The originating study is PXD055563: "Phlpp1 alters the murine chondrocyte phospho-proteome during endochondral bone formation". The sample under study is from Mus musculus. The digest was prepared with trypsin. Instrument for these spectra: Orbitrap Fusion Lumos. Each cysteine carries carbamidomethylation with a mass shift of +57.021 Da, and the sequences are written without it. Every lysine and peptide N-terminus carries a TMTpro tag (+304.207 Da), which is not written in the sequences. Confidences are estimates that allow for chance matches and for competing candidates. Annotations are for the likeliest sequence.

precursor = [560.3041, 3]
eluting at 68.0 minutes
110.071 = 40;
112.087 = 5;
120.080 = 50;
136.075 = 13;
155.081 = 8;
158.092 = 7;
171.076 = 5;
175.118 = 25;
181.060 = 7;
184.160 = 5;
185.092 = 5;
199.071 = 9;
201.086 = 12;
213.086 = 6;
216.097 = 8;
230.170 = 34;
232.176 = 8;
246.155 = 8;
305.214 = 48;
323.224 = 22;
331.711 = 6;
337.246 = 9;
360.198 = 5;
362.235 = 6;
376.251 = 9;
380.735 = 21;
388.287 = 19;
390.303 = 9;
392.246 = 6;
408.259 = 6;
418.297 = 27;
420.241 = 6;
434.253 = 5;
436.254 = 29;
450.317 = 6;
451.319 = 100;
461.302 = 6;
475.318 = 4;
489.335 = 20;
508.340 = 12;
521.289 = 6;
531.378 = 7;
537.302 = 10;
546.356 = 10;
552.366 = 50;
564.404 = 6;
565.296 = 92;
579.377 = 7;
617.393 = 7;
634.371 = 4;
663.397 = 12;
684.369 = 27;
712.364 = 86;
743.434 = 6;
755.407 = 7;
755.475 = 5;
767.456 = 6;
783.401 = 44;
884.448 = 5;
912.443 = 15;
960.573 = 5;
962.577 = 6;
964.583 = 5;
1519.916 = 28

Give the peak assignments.
120.080 -> imm(F) | 201.086 -> internal AE | 216.097 -> internal SQ | 305.214 -> cleaved tag | 331.711 -> y3-H2O 2+ | 408.259 -> a1 | 436.254 -> b1 | 451.319 -> y1 | 537.302 -> a2 | 552.366 -> y2 | 565.296 -> b2 | 663.397 -> y3-NH3 | 684.369 -> a3 | 712.364 -> b3 | 755.407 -> a4 | 767.456 -> y4 | 783.401 -> b4 | 884.448 -> a5 | 912.443 -> b5

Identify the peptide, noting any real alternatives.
{"MEFAESQTK": "99%"}

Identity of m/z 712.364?
The m/z 712.364 peak is b3, meaning the first 3 residues (MEF), charge 1+.

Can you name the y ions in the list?
y1, y2 and y4.

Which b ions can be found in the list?
b1, b2, b3, b4 and b5.